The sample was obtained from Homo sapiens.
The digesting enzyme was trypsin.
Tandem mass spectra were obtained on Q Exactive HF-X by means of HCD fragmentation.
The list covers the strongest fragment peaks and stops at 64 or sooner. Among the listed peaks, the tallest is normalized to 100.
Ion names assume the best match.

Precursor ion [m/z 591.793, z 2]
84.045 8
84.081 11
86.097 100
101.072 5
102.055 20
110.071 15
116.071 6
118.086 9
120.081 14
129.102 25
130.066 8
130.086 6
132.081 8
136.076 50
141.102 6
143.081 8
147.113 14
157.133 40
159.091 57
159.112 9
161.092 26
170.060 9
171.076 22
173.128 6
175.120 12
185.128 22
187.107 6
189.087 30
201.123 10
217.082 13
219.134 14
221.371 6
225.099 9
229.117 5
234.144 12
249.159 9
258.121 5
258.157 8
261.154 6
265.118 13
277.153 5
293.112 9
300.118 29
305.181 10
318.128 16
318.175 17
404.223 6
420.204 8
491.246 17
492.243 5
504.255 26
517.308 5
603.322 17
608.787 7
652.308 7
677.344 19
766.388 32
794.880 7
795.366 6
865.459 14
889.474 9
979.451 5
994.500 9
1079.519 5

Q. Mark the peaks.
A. 147.113 -> y(1), 261.154 -> y(3), 318.175 -> y(4), 504.255 -> y(5), 603.322 -> y(6), 766.388 -> y(7), 865.459 -> y(8), 994.500 -> y(9), 189.087 -> b(2), 318.128 -> b(3), 979.451 -> b(9), 129.102 -> y(1)-H2O, 130.086 -> y(1)-NH3, 187.107 -> y(2)-NH3, 171.076 -> b(2)-H2O, 300.118 -> b(3)-H2O, 161.092 -> a(2), 201.123 -> EV-CO internal, 217.082 -> SE internal, 229.117 -> EV internal, 84.045 -> immonium E-H2O, 84.081 -> immonium K-NH3, 102.055 -> immonium E, 136.076 -> immonium Y, 159.091 -> immonium W

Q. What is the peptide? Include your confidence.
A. TSEVYVWGGGK
ID confidence: confident
Likely also present: LAWVSHDSTVSVADASK [z=3] - 185.128 -> b(2), 234.144 -> y(2), 305.181 -> y(3), 491.246 -> y(5), 677.344 -> y(7), 1079.519 -> y(11)